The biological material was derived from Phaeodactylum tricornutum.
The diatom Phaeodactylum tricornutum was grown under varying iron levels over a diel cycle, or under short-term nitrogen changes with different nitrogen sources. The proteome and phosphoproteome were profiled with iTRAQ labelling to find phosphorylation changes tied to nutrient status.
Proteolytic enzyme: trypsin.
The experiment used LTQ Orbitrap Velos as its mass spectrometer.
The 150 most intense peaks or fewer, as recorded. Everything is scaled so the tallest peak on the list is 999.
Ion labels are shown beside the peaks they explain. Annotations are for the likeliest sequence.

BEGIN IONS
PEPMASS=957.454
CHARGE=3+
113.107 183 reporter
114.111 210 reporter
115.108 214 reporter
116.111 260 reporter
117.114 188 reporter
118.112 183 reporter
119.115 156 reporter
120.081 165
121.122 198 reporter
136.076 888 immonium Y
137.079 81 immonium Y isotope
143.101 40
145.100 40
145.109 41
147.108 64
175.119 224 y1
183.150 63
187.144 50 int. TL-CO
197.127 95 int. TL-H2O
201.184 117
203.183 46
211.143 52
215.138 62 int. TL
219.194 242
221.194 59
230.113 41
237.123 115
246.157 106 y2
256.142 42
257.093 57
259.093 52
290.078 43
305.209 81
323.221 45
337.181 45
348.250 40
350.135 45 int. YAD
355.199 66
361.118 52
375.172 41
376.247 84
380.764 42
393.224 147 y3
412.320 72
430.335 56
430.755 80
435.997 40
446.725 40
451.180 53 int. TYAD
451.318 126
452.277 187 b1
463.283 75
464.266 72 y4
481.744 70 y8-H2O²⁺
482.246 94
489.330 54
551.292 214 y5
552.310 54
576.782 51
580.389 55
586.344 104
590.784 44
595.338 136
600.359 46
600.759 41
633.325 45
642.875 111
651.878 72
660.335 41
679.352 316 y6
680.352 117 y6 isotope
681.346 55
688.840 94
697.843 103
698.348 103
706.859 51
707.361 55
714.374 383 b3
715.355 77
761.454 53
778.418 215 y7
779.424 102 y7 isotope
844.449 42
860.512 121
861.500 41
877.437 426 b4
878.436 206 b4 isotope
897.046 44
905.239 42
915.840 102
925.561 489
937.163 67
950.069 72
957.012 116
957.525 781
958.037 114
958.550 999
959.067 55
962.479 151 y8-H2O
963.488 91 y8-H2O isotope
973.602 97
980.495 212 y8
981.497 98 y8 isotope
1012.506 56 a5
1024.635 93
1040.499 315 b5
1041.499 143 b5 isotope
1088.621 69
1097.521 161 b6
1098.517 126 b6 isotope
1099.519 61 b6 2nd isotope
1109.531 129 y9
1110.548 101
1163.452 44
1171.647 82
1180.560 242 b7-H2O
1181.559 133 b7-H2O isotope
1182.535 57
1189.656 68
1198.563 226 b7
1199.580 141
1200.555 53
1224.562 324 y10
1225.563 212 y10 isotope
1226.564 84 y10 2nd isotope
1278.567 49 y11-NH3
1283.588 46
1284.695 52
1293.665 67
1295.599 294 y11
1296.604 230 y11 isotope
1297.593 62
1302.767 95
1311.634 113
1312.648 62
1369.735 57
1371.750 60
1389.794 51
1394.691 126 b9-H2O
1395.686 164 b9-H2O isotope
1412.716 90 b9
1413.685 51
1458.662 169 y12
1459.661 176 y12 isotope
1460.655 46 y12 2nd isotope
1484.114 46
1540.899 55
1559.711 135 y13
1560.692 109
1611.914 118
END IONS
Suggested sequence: [iTRAQ8plex]-FFDYYGTLTYADEW[Oxidation]VQSAFAR
Reliability: 0.90
PTMs: an iTRAQ 8-plex tag on the N-terminus and oxidation on W14
Chemical formula: C129[13C]7H184N29[15N]O39
Intensity explained: 53%
Source protein: Uncharacterized protein (PTTT1_LOCUS39312, A0A8J9TIT4)
Residues whose order the peaks leave open: F2-D3